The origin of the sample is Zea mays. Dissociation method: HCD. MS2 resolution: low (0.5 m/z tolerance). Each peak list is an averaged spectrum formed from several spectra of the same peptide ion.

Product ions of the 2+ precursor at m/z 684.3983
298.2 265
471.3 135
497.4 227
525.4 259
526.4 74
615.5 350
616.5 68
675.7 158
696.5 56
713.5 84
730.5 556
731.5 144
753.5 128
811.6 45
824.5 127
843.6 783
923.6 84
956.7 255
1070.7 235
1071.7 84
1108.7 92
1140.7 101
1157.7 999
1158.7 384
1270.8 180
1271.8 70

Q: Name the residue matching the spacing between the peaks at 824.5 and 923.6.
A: The match is valine (V): gap 99.1, residue mass 99.1.

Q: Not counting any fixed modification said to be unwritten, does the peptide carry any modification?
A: No.

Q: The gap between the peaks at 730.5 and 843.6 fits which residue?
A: They sit 113.1 apart, and that matches leucine or isoleucine (L/I) (residue mass 113.1).

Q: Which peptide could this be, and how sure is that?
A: PLSNLLDAVNAIK (prob. 0.99)

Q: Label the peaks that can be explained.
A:
y6 615.5
y7 +D 730.5
y8 +L 843.6
y9 +L 956.7
y10 +N 1070.7
y11 +S 1157.7
y12 +L 1270.8
b3 +PLS 298.2
b5 +NL 525.4
b7 +LD 753.5
b8 +A 824.5
b9 +V 923.6
b11 +NA 1108.7
y7-NH3 713.5
y11-NH3 1140.7
a5 497.4
parent-H2O^2 675.7
y6 isotope 616.5
y7 isotope 731.5
y10 isotope 1071.7
y11 isotope 1158.7
y12 isotope 1271.8

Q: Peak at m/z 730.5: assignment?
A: The ion y7 accounts for m/z 730.5: the last 7 residues (DAVNAIK), charge 1+.